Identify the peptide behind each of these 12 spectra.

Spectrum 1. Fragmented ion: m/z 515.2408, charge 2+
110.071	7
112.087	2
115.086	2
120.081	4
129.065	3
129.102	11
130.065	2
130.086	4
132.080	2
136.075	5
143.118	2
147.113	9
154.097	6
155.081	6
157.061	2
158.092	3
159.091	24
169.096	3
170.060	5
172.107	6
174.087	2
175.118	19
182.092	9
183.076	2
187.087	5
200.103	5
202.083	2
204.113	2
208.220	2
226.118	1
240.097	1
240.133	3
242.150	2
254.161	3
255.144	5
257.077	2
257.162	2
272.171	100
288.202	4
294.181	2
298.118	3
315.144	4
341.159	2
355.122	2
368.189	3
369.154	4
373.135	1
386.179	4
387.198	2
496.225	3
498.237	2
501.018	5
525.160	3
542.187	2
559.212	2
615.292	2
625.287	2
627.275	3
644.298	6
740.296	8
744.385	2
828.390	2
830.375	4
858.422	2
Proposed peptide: QAWQEDPR
Conf.: 99%
Calculated mass: 1028.4676 Da | Precursor neutral mass: 1028.467 Da | Order not shown by the fragments: Q1-A2, Q4-E5
Fragment matches: 112.087: R-NH3 immonium, 158.092: y1-NH3, 159.091: W immonium, 172.107: a2, 175.118: y1, 182.092: b2-H2O, 183.076: b2-NH3, 200.103: b2, 254.161: y2-H2O, 255.144: y2-NH3, 272.171: y2, 315.144: internal WQ, 355.122: internal QED-H2O, 369.154: b3-NH3, 373.135: internal QED, 386.179: b3, 387.198: y3, 496.225: b4-H2O, 559.212: internal WQED, 627.275: y5-NH3, 644.298: y5, 740.296: b6-H2O, 830.375: y6

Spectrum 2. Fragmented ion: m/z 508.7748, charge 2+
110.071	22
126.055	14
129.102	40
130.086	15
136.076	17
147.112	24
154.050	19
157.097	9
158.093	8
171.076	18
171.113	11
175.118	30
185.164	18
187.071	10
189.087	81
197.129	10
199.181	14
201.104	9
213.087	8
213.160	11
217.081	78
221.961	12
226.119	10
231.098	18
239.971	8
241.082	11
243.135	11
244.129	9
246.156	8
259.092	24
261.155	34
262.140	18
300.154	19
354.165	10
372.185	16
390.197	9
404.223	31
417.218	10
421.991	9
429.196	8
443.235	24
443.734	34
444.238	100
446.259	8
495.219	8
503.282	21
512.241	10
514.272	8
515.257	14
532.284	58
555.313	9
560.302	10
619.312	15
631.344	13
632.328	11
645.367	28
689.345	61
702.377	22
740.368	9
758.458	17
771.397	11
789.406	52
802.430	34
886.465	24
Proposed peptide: EELIQSAAR
Conf.: 99%
Calculated mass: 1015.5298 Da | Precursor neutral mass: 1015.535 Da | Order not shown by the fragments: S6-A7
Fragment matches: 158.093: y1-NH3, 175.118: y1, 231.098: a2, 241.082: b2-H2O, 246.156: y2, 259.092: b2, 354.165: b3-H2O, 404.223: y4, 514.272: y5-H2O, 515.257: y5-NH3, 532.284: y5, 645.367: y6, 758.458: y7, 771.397: b7

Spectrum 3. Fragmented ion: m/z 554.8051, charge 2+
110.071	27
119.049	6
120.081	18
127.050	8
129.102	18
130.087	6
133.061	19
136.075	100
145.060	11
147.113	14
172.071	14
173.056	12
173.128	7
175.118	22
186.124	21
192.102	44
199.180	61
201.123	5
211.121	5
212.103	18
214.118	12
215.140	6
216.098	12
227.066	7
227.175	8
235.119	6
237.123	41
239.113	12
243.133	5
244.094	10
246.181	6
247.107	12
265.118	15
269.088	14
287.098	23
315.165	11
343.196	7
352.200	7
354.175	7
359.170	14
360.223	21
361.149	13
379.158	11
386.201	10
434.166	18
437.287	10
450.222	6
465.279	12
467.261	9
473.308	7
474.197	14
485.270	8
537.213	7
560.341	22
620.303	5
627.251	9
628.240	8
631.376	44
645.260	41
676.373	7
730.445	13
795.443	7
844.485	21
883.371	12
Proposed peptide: YTNVASINVK
Conf.: 99%
Calculated mass: 1107.5924 Da | Precursor neutral mass: 1107.596 Da | Order not shown by the fragments: Y1-T2
Fragment matches: 129.102: y1-H2O, 130.087: y1-NH3, 136.075: Y immonium, 147.113: y1, 237.123: a2, 246.181: y2, 247.107: b2-H2O, 265.118: b2, 315.165: internal TNV, 343.196: y3-NH3, 360.223: y3, 361.149: b3-H2O, 379.158: b3, 386.201: internal TNVA, 473.308: y4, 560.341: y5, 631.376: y6, 730.445: y7, 844.485: y8

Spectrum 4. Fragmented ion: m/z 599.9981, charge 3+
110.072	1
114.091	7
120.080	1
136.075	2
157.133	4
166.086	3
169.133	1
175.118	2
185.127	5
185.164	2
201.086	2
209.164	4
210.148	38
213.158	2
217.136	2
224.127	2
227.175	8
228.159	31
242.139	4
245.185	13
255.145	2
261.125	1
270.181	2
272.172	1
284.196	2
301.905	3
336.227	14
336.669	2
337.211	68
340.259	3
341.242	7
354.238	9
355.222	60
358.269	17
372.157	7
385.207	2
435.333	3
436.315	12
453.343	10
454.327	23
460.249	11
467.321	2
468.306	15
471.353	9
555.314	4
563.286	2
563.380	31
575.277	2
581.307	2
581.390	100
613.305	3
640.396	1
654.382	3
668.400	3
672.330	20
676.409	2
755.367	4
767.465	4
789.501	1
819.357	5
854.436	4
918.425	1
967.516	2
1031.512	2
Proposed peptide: IAAELGLVLVM[Oxidation]PDTSPR
Conf.: 90%
Calculated mass: 1796.9706 Da | Precursor neutral mass: 1796.972 Da | Order not shown by the fragments: I1-A2, A3-E4, L5-G6, T14-S15
Fragment matches: 157.133: a2, 175.118: y1, 185.127: b2, 255.145: y2-NH3, 272.172: y2, 336.669: y6 2+, 385.207: b4, 460.249: y4, 555.314: b6, 575.277: y5, 668.400: b7, 672.330: y6, 755.367: y7-CH4SO, 767.465: b8, 819.357: y7, 854.436: y8-CH4SO, 918.425: y8, 967.516: y9-CH4SO, 1031.512: y9

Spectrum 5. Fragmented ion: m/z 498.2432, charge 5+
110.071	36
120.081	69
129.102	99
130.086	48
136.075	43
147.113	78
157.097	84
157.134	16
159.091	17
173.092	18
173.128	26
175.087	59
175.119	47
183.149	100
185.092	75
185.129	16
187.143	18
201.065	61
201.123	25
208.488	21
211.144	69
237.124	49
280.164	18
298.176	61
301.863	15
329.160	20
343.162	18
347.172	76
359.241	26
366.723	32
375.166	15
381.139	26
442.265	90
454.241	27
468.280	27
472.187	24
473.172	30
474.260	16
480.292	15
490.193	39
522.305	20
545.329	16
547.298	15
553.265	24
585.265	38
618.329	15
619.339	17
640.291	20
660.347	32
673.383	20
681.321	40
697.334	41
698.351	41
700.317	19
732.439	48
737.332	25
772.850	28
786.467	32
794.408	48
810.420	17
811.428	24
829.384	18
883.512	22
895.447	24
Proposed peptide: QDVM[Oxidation]LAGVIAGHTHDEHWDLAR
Conf.: 90%
Calculated mass: 2486.1761 Da | Precursor neutral mass: 2486.180 Da | Order not shown by the fragments: Q1-V3, L5-V8, G11-H12, T13-H17, L20-A21
Fragment matches: 110.071: H immonium, 159.091: W immonium, 175.119: y1, 343.162: b3, 359.241: y3, 472.187: b4-H2O, 473.172: b4-NH3, 474.260: y4, 490.193: b4, 553.265: y14 3+, 585.265: b5-H2O, 640.291: y10 2+, 660.347: y5, 700.317: y11-NH3 2+, 737.332: y12 2+, 772.850: y13 2+, 829.384: y14 2+

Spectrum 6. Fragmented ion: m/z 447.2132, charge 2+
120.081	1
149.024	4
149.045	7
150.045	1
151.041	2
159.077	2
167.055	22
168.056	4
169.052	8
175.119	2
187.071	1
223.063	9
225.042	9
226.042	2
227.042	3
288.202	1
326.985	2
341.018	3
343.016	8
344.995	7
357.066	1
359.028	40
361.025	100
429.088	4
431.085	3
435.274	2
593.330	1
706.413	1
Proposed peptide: [Gln->pyro-Glu]-QTDMFIR
Conf.: 90%
Calculated mass: 892.4113 Da | Precursor neutral mass: 892.412 Da | Order not shown by the fragments: Q1-M4
Fragment matches: 120.081: F immonium, 175.119: y1, 288.202: y2, 435.274: y3

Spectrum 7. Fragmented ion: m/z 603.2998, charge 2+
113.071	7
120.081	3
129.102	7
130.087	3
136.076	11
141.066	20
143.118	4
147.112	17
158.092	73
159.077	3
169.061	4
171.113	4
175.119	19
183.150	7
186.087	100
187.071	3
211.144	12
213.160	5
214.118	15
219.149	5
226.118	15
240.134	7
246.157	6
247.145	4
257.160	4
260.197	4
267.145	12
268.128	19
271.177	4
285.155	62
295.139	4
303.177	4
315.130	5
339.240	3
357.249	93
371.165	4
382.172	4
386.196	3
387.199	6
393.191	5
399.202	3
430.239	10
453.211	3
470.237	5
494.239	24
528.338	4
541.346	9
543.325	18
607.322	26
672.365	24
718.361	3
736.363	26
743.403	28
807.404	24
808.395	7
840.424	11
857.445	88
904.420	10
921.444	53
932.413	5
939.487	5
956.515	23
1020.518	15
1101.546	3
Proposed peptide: NAVNAELTM[Oxidation]AR
Conf.: 99%
Calculated mass: 1204.5870 Da | Precursor neutral mass: 1204.585 Da | Order not shown by the fragments: N1-A2
Fragment matches: 143.118: internal AV-CO, 158.092: a2, 169.061: b2-NH3, 171.113: internal AV, 175.119: y1, 186.087: b2, 214.118: internal VN, 246.157: y2, 257.160: a3, 267.145: b3-H2O, 268.128: b3-NH3, 285.155: b3, 315.130: internal NAE, 382.172: b4-NH3, 393.191: y3, 399.202: b4, 430.239: y4-CH4SO, 453.211: b5-NH3, 470.237: b5, 494.239: y4, 543.325: y5-CH4SO, 607.322: y5, 672.365: y6-CH4SO, 718.361: y6-H2O, 736.363: y6, 743.403: y7-CH4SO, 807.404: y7, 857.445: y8-CH4SO, 904.420: y8-NH3, 921.444: y8, 956.515: y9-CH4SO, 1020.518: y9

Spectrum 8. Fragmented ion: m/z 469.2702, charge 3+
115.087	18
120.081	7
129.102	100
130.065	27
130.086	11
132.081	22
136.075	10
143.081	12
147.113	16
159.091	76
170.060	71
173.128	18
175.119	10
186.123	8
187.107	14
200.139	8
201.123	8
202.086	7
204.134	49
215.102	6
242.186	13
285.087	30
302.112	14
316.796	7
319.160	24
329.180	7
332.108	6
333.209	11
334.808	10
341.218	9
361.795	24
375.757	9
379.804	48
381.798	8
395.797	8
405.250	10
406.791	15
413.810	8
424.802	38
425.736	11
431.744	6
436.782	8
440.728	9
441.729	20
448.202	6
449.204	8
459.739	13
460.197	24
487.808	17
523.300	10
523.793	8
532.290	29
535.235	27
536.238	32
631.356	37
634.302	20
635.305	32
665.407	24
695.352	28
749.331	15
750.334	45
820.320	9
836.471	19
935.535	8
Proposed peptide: AASIQVGNPARPPK
Conf.: 90%
Calculated mass: 1404.7837 Da | Precursor neutral mass: 1404.789 Da | Order not shown by the fragments: S3-Q5, G7-N8, P9-R11
Fragment matches: 115.087: a2, 129.102: y1-H2O, 130.086: y1-NH3, 143.081: b2, 147.113: y1, 333.209: y6 2+, 341.218: y3, 523.793: y10-NH3 2+, 665.407: y6, 836.471: y8, 935.535: y9

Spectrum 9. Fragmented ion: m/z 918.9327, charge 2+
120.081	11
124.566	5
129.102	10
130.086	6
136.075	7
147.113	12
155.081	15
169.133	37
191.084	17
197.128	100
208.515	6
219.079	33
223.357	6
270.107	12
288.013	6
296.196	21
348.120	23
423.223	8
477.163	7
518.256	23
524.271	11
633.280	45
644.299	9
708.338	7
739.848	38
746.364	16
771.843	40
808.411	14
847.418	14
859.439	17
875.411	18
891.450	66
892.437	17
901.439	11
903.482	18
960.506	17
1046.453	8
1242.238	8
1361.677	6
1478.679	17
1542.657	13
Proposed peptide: M[Oxidation]AEEGETLTLLDGNEAK
Conf.: 99%
Calculated mass: 1835.8459 Da | Precursor neutral mass: 1835.851 Da | Order not shown by the fragments: M1-A2, G5-L8, G13-A16
Fragment matches: 129.102: y1-H2O, 130.086: y1-NH3, 147.113: y1, 155.081: b2-CH4SO, 191.084: a2, 219.079: b2, 348.120: b3, 477.163: b4, 518.256: y5, 633.280: y6, 746.364: y7, 859.439: y8, 960.506: y9

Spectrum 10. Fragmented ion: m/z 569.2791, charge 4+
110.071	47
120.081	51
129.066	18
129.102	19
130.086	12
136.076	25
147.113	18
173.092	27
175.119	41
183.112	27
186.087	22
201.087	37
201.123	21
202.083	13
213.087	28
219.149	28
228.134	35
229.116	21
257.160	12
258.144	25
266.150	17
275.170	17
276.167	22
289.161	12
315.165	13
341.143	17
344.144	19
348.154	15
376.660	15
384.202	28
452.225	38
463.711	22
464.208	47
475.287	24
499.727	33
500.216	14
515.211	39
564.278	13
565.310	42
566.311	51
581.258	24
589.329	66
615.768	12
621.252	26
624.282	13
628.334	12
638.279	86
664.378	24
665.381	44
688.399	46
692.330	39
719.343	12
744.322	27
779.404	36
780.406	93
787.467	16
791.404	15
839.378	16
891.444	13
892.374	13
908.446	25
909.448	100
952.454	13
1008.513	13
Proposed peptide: FVHGGEYHAYNPDVVNSLQK
Conf.: 99%
Calculated mass: 2273.0865 Da | Precursor neutral mass: 2273.087 Da | Order not shown by the fragments: F1-H3, G4-H8, P12-D13, S17-L18
Fragment matches: 110.071: H immonium, 120.081: F immonium, 129.102: y1-H2O, 130.086: y1-NH3, 136.076: Y immonium, 147.113: y1, 219.149: a2, 257.160: y2-H2O, 258.144: y2-NH3, 275.170: y2, 315.165: internal NSL, 384.202: b3, 464.208: b8 2+, 475.287: y4, 499.727: b9 2+, 581.258: b10 2+, 589.329: y5, 638.279: b11 2+, 688.399: y6, 744.322: b13 2+, 787.467: y7

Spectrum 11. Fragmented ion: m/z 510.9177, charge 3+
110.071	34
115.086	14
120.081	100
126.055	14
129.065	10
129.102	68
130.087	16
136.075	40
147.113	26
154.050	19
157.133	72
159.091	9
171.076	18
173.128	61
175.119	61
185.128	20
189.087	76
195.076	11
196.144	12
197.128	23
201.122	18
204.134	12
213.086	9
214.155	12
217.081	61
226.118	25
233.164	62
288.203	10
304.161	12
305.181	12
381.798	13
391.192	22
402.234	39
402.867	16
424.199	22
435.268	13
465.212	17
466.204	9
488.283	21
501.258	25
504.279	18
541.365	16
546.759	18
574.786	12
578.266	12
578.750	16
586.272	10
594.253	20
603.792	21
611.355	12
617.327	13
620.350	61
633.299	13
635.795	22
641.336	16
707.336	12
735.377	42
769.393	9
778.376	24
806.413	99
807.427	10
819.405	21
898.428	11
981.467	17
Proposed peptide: FLPQM[Oxidation]EQHLSER
Conf.: 99%
Calculated mass: 1529.7297 Da | Precursor neutral mass: 1529.731 Da | Order not shown by the fragments: F1-L2, P3-M5
Fragment matches: 110.071: H immonium, 120.081: F immonium, 175.119: y1, 233.164: a2, 304.161: y2, 391.192: y3, 424.199: y10 3+, 504.279: y4, 578.266: y9-H2O 2+, 578.750: y9-NH3 2+, 603.792: y10-CH4SO 2+, 633.299: b5, 635.795: y10 2+, 641.336: y5, 769.393: y6, 898.428: y7, 981.467: y8-CH4SO

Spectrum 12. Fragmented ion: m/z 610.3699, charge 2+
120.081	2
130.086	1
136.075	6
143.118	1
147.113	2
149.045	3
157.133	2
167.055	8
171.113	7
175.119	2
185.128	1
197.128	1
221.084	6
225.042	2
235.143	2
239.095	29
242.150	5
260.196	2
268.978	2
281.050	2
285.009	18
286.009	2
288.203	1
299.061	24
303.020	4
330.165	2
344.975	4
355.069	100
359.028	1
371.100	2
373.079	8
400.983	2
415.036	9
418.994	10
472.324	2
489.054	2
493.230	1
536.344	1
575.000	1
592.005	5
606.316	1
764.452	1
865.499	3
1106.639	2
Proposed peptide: LGALTDLYILK
Conf.: 90%
Calculated mass: 1218.7224 Da | Precursor neutral mass: 1218.725 Da | Order not shown by the fragments: D6-L7, Y8-I9
Fragment matches: 130.086: y1-NH3, 136.075: Y immonium, 143.118: a2, 147.113: y1, 171.113: b2, 242.150: b3, 260.196: y2, 536.344: y4, 764.452: y6, 865.499: y7, 1106.639: y10

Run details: Proteolytic enzyme: trypsin. Spectra were recorded on Q Exactive using HCD fragmentation.